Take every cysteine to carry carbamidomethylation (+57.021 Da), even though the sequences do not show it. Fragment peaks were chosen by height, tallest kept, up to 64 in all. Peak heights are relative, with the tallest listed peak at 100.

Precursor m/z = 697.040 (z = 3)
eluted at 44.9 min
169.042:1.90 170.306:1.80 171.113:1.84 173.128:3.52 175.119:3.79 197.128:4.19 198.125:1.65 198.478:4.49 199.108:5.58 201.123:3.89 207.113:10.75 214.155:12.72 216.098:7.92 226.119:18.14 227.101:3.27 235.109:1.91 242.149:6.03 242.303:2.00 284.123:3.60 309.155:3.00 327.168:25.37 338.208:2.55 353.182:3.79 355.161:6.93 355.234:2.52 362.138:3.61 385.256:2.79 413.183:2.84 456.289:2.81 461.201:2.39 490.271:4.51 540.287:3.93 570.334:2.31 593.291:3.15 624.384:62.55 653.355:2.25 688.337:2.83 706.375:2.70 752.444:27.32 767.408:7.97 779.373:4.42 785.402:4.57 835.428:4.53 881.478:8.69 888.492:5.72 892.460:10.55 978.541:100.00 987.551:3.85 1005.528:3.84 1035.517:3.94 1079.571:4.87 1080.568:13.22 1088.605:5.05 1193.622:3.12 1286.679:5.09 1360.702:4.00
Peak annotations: 978.541: y10 | 624.384: y6 | 752.444: y8 | 327.168: internal-PQT | 226.119: internal-QP | 214.155: a2 | 881.478: y9 | 767.408: b7-H2O | 216.098: internal-SQ | 355.161: internal-PEGA | 242.149: b2 | 199.108: internal-TP | 1286.679: y13-H2O | 1079.571: y11 | 785.402: b7 | 540.287: y11++ | 201.123: internal-IS | 175.119: y1 | 284.123: internal-PEG | 173.128: internal-IS-CO | 227.101: internal-PE | 309.155: internal-PQT-H2O | 456.289: y4 | 385.256: y3 | 338.208: b3-NH3 | 355.234: b3 | 570.334: b5 | 171.113: internal-TP-CO | 198.125: internal-QP-CO
Interpretation: QIISQSQPQTPEGAPAAPLR
Confidence: 99%
Also possible: none
Elemental formula: C90H149N27O30; Calculated mass: 2088.0964 Da; Matched intensity: 75%; Cleavages seen: 12 of 19; Organism: Sordaria macrospora

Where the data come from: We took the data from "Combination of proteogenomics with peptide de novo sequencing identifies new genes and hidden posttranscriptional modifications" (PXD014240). Sampled organism(s): Sordaria macrospora. Sample conditions: strain: R19027 (wild type); genotype: wild type; genome: PRJNA391581; material: mycelium; time: 7 days; medium: BMM liquid medium; method: trypsin digestion, pH 8. Enzymatic digestion was performed using trypsin.